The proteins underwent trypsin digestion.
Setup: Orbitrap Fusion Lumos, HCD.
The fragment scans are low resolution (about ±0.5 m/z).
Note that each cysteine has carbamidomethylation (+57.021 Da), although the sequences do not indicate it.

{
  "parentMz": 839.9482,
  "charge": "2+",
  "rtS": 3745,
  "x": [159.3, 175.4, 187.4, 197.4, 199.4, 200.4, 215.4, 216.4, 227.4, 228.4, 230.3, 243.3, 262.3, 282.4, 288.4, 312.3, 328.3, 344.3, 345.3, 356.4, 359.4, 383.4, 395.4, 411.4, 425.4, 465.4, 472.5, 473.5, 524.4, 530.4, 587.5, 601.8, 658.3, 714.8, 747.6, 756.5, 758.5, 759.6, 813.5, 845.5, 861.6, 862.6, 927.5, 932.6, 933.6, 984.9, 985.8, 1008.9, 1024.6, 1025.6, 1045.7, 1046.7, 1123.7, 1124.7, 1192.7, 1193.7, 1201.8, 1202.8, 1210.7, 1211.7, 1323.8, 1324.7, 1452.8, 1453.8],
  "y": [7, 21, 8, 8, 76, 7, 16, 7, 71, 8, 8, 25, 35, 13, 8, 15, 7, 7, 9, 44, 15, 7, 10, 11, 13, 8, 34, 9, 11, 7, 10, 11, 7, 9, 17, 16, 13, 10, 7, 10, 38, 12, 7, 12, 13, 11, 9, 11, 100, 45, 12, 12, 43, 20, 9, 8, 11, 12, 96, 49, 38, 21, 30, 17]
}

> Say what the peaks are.
175.4 y1, 199.4 a2, 227.4 b2, 288.4 y2, 328.3 a3, 356.4 b3, 359.4 y3, 472.5 y4, 473.5 y4 isotope, 587.5 y5, 747.6 y6, 861.6 y7, 862.6 y7 isotope, 932.6 b8, 1024.6 y8, 1025.6 y8 isotope, 1123.7 y9, 1124.7 y9 isotope, 1192.7 y10-H2O, 1210.7 y10, 1211.7 y10 isotope, 1323.8 y11, 1324.7 y11 isotope, 1452.8 y12, 1453.8 y12 isotope

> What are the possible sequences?
LLELSVYNCDLALR
Match probability: 99%

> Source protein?
69 kDa paraflagellar rod protein (PFRA, P22225), residues 392 to 405; the same sequence is also encoded elsewhere (other genes: 1).